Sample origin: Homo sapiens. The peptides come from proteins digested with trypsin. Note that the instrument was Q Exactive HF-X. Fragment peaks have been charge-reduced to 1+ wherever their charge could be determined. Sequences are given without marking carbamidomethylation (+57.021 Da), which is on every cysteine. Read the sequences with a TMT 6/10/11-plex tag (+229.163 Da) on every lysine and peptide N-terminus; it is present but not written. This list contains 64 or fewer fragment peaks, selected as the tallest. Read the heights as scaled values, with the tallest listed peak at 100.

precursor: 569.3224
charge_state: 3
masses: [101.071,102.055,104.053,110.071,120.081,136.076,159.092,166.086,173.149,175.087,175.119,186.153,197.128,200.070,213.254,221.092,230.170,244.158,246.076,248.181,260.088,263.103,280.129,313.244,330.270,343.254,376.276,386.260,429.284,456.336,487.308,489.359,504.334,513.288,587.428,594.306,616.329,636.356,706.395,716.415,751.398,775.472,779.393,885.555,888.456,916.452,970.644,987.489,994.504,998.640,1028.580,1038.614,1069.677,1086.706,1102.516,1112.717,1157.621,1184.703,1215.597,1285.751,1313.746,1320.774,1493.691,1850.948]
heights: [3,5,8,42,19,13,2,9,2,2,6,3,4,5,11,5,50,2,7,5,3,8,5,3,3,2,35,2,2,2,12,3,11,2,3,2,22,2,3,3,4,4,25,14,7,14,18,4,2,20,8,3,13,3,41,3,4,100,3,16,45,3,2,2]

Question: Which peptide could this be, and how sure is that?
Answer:
1. KGPSGLADEINF - 0.99

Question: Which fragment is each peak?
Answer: [(102.06, "imm E"), (120.08, "imm F"), (166.09, "y1"), (230.17, "intact tag"), (263.10, "y2-NH3"), (280.13, "y2"), (587.43, "b1"), (885.56, "b5"), (970.64, "a6"), (998.64, "b6"), (1069.68, "b7"), (1184.70, "b8"), (1285.75, "a9"), (1313.75, "b9")]

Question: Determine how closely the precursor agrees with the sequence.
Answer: Computed m/z 569.3224, giving +0.1 ppm error.